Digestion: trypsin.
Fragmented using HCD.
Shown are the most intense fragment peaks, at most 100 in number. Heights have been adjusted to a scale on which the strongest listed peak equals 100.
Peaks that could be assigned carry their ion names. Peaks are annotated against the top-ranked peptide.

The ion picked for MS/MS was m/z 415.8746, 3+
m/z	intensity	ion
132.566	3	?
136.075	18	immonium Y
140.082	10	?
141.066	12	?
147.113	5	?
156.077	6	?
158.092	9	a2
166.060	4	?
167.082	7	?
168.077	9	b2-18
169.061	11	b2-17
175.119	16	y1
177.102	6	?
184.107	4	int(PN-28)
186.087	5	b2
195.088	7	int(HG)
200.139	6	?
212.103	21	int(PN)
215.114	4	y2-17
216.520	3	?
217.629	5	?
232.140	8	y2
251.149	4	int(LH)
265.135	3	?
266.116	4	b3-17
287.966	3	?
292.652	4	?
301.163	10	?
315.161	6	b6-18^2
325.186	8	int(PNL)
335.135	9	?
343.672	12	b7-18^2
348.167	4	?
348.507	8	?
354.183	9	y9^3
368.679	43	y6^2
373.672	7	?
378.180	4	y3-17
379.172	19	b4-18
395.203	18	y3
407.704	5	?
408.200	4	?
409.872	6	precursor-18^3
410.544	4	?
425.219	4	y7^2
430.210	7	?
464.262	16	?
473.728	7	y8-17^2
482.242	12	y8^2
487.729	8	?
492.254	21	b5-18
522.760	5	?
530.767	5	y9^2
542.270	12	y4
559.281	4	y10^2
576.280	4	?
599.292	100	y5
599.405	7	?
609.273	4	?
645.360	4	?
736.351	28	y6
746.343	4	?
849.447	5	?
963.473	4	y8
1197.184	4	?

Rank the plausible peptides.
{"QGPNLHGFYGR": 0.99}